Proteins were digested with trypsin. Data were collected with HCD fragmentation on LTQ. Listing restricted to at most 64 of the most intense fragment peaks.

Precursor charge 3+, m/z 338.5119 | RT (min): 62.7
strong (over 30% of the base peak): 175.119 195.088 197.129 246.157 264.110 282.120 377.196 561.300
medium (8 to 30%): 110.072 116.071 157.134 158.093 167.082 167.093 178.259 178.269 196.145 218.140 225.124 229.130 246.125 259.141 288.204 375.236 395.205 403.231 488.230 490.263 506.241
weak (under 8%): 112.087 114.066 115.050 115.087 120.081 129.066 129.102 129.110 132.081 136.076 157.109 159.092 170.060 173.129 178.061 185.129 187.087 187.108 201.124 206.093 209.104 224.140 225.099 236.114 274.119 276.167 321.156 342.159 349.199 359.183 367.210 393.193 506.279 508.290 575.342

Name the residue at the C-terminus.
R, arginine.

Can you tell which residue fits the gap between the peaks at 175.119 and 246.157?
The residue mass of alanine (A) is 71.037, which matches the gap of 71.038.

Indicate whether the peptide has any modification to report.
No, there is none to report.

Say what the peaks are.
{"175.119": "y1+ +R", "246.157": "y2+ +A", "377.196": "y3+ +M", "506.241": "y4+ +E", "195.088": "b2+ +GH", "282.120": "b3+ +S", "395.205": "b4+ +L", "508.290": "b5+ +L", "157.109": "y1-H2O+", "158.093": "y1-NH3+", "229.130": "y2-NH3+", "488.230": "y4-H2O+", "264.110": "b3-H2O+", "167.093": "a2+", "367.210": "a4+", "173.129": "internal SL-CO", "201.124": "internal SL", "225.099": "internal HS", "110.072": "imm. H", "112.087": "imm. R-NH3"}

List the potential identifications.
GHSLLEMAR (confidence 99%)

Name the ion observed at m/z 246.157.
The peak at m/z 246.157 comes from y2+, that is, the last 2 residues (AR), charge 1+.

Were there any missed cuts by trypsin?
The peptide contains none.